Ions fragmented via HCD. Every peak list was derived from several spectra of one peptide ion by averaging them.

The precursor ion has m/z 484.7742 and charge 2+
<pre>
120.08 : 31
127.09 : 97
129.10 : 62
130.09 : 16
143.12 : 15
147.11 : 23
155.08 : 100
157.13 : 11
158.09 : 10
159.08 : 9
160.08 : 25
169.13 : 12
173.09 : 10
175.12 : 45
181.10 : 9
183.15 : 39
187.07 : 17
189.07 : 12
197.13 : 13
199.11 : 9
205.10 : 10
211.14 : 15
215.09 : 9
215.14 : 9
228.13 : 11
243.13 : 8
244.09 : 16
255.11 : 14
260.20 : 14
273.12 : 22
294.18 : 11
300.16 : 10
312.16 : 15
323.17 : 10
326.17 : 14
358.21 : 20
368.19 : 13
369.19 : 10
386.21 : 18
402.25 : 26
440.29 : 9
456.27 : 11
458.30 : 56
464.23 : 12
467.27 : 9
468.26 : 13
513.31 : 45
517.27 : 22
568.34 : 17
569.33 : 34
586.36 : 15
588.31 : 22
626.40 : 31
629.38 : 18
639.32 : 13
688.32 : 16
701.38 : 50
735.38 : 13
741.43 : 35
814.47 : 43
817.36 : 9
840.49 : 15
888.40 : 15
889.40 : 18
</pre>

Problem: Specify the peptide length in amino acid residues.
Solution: Its length is 9 residues.

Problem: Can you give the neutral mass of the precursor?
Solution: 967.534 Da, obtained as 2 × (m/z − 1.00728).

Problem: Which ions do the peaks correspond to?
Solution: {"a2": 127.09, "y1-H2O": 129.10, "y1-NH3": 130.09, "y1": 147.11, "b2": 155.08, "y2": 260.20, "internal-PLD": 326.17, "y4-H2O": 440.29, "y8++": 456.27, "y4": 458.30, "y5-H2O": 568.34, "y5-NH3": 569.33, "y5": 586.36, "y6": 701.38, "y7": 814.47}

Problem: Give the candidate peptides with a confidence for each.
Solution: GPLDQPTLK
How sure: 0.99
Next best: none

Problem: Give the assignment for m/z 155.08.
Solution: m/z 155.08 is due to b2, that is, the first 2 residues (GP), charge 1+.

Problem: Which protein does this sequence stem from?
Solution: Erythronate-4-phosphate dehydrogenase (pdxB, P05459), residues 302 to 310.

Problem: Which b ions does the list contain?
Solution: b2.

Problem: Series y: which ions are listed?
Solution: y1, y2, y4, y5, y6, y7 and y8.